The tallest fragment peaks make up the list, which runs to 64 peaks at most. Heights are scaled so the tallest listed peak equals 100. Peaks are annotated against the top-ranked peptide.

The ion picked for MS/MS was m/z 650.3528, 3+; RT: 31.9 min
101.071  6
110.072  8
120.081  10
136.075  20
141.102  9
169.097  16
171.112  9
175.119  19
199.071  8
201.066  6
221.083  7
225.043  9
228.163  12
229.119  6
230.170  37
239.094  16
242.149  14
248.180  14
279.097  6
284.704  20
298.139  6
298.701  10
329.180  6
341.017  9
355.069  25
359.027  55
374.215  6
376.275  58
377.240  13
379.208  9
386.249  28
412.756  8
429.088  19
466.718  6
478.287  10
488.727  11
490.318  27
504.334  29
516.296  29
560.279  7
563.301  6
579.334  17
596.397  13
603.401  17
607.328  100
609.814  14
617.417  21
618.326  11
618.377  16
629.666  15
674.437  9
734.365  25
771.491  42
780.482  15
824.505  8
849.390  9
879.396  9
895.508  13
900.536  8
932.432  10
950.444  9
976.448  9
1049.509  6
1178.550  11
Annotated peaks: {"376.275": "y_1 +K(+229.16)", "490.318": "y_2 +N", "603.401": "y_3 +L", "674.437": "y_4 +A", "771.491": "y_5 +P", "386.249": "y_5(2+)", "900.536": "y_6 +E", "516.296": "b_4", "734.365": "b_5 +W(+31.99)", "849.390": "b_6 +D", "950.444": "b_7 +T", "1049.509": "b_8 +V", "1178.550": "b_9 +E", "932.432": "b_7-18", "298.139": "internal-EPA", "230.170": "whole tag"}
Candidate: (+229.16)-ASGAW(+31.99)DTVEPALNK(+229.16)
Estimated confidence: fairly high
Could also be: none found
Modifications: a TMT 6/10/11-plex tag on the N-terminus, dioxidation on W5 and a TMT 6/10/11-plex tag on K14 | Theoretical neutral mass: 1948.0308 Da | Precursor mass error: +3.0 ppm | Matched intensity: 32% | Cleavages seen: 10 of 13 | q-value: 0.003 | Observed mass: 1948.037 Da | Order taken from the database: A1-A4

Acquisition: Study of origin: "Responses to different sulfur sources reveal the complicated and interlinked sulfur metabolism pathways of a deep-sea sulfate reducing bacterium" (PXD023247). Species of origin: Oceanidesulfovibrio marinus. The proteins underwent trypsin digestion. The measurements used Q Exactive Plus as the mass spectrometer and HCD for fragmentation.